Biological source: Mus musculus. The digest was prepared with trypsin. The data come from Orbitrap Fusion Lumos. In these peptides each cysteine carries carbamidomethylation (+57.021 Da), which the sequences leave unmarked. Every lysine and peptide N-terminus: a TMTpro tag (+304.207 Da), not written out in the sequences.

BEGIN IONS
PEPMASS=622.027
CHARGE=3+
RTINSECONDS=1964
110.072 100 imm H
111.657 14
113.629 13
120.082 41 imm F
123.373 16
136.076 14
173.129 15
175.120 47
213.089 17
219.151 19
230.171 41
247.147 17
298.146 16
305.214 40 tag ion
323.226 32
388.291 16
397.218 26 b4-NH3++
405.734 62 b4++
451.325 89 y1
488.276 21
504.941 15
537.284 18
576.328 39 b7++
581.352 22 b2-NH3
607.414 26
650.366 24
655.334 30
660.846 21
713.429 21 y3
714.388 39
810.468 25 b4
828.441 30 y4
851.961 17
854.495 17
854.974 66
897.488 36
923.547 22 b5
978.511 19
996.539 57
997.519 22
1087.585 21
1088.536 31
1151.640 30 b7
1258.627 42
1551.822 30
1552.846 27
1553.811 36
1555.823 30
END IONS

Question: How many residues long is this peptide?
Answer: Length: 10 residues.

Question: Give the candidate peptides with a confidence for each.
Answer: HRPDLIDFDK
Probability: 99%

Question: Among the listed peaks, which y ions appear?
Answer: y1, y3 and y4.

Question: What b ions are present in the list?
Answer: b4, b5 and b7.